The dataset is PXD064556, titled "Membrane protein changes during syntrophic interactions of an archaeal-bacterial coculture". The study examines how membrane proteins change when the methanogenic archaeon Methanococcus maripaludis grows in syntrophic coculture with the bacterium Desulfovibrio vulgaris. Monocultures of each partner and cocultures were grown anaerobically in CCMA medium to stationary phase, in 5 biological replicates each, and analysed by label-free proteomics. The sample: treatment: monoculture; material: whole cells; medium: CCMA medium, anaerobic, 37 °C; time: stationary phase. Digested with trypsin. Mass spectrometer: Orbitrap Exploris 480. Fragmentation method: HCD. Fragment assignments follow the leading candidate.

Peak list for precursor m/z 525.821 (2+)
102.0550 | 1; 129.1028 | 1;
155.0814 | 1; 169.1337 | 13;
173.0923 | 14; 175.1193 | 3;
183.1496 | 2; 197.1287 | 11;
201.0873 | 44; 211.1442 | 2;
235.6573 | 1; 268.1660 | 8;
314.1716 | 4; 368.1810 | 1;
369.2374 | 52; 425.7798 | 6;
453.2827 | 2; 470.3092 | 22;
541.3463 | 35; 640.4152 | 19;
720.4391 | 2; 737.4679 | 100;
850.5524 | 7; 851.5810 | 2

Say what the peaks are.
175.12: y1
470.31: y4
541.35: y5
640.42: y6
737.47: y7
369.24: y7++
850.55: y8
425.78: y8++
201.09: b2
314.17: b3
453.28: y4-NH3
720.44: y7-NH3
173.09: a2
169.13: PV-CO internal
183.15: LP-CO internal
197.13: PV internal
211.14: LP internal
268.17: PVA internal
102.06: imm E

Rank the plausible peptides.
AELPVAPVVR
Chance of being right: 99%

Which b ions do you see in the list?
b2 and b3.

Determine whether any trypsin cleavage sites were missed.
No missed cleavages.